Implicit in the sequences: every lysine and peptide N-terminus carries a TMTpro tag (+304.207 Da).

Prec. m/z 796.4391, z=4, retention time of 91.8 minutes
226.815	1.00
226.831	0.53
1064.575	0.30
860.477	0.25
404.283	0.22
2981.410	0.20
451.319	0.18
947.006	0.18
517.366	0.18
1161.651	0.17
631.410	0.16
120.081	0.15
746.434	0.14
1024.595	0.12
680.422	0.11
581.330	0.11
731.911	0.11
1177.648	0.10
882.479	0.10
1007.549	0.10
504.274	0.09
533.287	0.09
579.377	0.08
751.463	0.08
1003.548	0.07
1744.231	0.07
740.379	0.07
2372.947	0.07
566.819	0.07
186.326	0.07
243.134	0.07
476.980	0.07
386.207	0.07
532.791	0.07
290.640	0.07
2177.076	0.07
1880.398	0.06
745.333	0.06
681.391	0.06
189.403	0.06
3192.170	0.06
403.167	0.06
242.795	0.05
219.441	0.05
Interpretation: VINDNFGIIEGLMTTVHATTATQK [very strong, 99%]
Bond coverage: 18 of 23
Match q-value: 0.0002
Observed mass: 3181.727 Da
Stretches of unproven order: G11-M13, T15-V16, A18-T20
Explained peaks: 451.319 y1, 579.377 y2, 680.422 y3, 751.463 y4, 1024.595 y7, 1161.651 y8, 581.330 y8^2, 681.391 y10^2, 731.911 y11^2, 882.479 y14^2, 947.006 y15^2, 1003.548 y16^2, 404.283 b1, 517.366 b2, 631.410 b3, 746.434 b4, 860.477 b5, 1007.549 b6, 1064.575 b7, 1177.648 b8, 243.134 IE internal, 120.081 immonium F

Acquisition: Digestion was done with trypsin. The instrument in this experiment was Orbitrap Fusion Lumos.